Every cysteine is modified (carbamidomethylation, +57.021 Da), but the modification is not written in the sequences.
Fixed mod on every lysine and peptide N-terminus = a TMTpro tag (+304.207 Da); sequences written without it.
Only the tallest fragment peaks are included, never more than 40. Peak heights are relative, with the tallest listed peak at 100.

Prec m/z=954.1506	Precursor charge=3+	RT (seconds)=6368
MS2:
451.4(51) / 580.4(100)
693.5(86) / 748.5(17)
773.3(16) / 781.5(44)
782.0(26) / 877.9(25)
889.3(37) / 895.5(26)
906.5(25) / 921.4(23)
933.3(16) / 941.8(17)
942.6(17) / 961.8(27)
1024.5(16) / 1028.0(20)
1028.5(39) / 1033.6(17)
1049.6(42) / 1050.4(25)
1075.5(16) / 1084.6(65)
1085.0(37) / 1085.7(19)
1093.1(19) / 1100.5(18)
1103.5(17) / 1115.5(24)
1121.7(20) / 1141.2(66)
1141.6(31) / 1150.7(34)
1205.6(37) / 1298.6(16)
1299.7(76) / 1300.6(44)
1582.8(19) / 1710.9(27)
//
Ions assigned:
451.4  y1
580.4  y2
693.5  y3
1049.6  y6
1150.7  y7
781.5  y10++
748.5  b3
895.5  b4
1024.5  b5
1299.7  b7
1582.8  b9
1710.9  b10
906.5  b11++
1028.0  b13++
1084.6  b14++
1141.2  b15++
1205.6  b16++
961.8  b12-H2O++
1075.5  b14-H2O++
1300.6  b7 13C
First choice: EWQFEM[Oxidation]QPWQTQDLLEK (prob. 99%)
Modifications: oxidation on M6
Molecular formula: C118[13C]14H196N26[15N]4O38S
Calculated mass: 2859.4399 Da
Share of listed intensity explained: 65%
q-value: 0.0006
Observed mass: 2859.430 Da
Order not fixed by the main ion series: E1-Q3, M6-Q7, P8-W9, Q12-D13

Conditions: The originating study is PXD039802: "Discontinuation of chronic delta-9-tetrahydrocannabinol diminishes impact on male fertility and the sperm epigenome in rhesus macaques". Sample from Macaca mulatta. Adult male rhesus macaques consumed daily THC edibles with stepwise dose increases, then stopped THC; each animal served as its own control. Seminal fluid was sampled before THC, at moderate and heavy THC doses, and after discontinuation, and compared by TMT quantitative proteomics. Experimental condition: run type: fraction series; material: seminal fluid; mixed conditions: pre-THC, moderate THC, heavy THC and post-discontinuation samples plus pooled reference. The proteins had been digested by trypsin. The instrument in this experiment was Orbitrap Fusion. Expect fragment mass errors of up to 0.5 m/z.